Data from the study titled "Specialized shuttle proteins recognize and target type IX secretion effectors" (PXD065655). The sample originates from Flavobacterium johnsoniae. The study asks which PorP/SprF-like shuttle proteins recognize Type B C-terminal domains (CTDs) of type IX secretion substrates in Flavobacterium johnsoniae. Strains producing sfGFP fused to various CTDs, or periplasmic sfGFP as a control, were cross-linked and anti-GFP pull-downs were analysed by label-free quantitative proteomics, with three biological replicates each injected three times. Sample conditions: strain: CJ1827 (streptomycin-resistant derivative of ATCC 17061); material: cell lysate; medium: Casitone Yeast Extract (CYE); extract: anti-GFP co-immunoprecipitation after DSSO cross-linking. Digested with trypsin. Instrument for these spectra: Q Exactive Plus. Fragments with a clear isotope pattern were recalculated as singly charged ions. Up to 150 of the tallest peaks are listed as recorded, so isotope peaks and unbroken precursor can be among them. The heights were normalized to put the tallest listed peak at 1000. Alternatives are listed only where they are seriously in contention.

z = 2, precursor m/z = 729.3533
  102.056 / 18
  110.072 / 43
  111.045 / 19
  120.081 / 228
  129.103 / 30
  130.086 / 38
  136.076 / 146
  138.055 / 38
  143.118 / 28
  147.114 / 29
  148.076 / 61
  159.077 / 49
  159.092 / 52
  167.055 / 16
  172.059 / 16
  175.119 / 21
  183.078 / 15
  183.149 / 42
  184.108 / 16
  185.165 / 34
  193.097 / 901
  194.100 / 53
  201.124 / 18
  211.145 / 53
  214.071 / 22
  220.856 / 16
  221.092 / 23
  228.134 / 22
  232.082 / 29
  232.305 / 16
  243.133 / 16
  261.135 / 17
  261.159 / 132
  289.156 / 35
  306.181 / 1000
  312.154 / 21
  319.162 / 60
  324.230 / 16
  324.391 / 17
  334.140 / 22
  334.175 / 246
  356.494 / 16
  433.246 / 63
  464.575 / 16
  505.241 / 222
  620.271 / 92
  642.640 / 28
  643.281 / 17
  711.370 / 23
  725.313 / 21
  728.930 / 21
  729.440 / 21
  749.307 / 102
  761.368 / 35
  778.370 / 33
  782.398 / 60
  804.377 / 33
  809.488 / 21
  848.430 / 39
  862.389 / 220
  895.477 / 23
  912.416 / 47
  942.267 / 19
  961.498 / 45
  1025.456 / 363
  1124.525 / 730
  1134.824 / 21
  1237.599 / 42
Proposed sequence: [Carbamidomethyl]-YIVYLEDWGDK
Confidence: 85%
Modifications: carbamidomethylation on the N-terminus; Precursor mass error: +3.2 ppm; Share of listed intensity explained: 74%; Bond coverage: 9 of 10; Neutral mass: 1456.692 Da
Marked peaks:
  147.114 y1
  319.162 y3
  505.241 y4
  620.271 y5
  749.307 y6
  862.389 y7
  1025.456 y8
  1124.525 y9
  1237.599 y10
  221.092 b1
  334.175 b2
  433.246 b3
  129.103 y1-H2O
  130.086 y1-NH3
  193.097 a1
  306.181 a2
  243.133 internal-LE
  102.056 Imm-E
  136.076 Imm-Y
  159.092 Imm-W
  194.100 a1 M+1